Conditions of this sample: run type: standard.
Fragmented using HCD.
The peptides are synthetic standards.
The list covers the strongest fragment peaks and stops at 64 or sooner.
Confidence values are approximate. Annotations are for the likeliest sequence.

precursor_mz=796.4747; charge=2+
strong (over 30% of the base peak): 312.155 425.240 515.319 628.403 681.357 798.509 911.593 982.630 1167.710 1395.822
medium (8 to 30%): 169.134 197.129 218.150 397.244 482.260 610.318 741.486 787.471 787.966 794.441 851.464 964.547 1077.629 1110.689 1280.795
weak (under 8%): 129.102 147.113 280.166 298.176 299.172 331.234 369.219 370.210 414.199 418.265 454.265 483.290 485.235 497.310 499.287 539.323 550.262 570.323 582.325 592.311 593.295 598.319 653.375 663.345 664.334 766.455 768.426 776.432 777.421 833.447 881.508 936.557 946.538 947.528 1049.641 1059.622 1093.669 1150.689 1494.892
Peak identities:
mz,ion
147.113,y1 +K
218.150,y2 +A
331.234,y3 +L
418.265,y4 +S
515.319,y5 +P
628.403,y6 +L
741.486,y7 +L
798.509,y8 +G
911.593,y9 +L
982.630,y10 +A
1110.689,y11 +Q
1167.710,y12 +G
1280.795,y13 +L
1395.822,y14 +D
1494.892,y15 +V
197.129,b2 +PV
312.155,b3 +D
425.240,b4 +L
482.260,b5 +G
610.318,b6 +Q
681.357,b7 +A
794.441,b8 +L
851.464,b9 +G
964.547,b10 +L
1077.629,b11 +L
129.102,y1-18
497.310,y5-18
1093.669,y11-17
1150.689,y12-17
592.311,b6-18
593.295,b6-17
663.345,b7-18
664.334,b7-17
776.432,b8-18
777.421,b8-17
833.447,b9-18
946.538,b10-18
947.528,b10-17
1059.622,b11-18
169.134,a2
397.244,a4
454.265,a5
582.325,a6
936.557,a10
1049.641,a11
787.471,p-18^2
787.966,p-17^2
280.166,internal-LPS-18
298.176,internal-LPS
299.172,internal-LGQ
370.210,internal-LGQA
414.199,internal-DLGQ
Peptide call: PVDLGQALGLLPSLAK 0.99
Mods: none
Elemental formula: C73H126N18O21
Precursor error: +0.2 ppm
Neutral mass: 1590.935 Da